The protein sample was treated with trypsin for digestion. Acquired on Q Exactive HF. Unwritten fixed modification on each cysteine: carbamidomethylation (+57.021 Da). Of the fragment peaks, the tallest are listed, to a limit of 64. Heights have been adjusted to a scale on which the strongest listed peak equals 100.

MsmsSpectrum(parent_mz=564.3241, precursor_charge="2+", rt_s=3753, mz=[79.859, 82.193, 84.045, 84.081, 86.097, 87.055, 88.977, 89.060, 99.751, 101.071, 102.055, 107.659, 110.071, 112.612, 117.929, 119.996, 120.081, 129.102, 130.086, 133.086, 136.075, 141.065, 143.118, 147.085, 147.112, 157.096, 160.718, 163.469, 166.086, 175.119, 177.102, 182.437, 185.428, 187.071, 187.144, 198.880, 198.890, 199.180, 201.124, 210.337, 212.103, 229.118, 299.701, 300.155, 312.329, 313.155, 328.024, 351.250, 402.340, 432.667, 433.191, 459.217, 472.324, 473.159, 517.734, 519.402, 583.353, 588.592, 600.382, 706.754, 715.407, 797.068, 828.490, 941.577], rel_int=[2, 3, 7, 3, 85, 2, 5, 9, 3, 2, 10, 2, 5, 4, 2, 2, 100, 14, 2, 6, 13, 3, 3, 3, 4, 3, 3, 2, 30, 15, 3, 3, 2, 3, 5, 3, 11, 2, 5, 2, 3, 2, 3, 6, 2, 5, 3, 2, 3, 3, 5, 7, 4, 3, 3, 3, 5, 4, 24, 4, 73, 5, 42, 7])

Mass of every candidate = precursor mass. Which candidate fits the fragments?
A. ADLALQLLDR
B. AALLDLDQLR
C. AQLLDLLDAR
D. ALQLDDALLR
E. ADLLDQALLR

Candidate E, ADLLDQALLR. Matching the b and y ions to the spectrum gives 5 for A, 1 for B, 1 for C, 2 for D and 8 for E.

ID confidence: 0.99
Fragment ions:
imm(Q-NH3): 84.045
imm(L/I): 86.097
imm(Q): 101.071
y1: 175.119
b2: 187.071
int. DL-CO: 201.124
int. DL: 229.118
b3: 300.155
y4: 472.324
y5-NH3: 583.353
y5: 600.382
y6: 715.407
y7: 828.490
y8: 941.577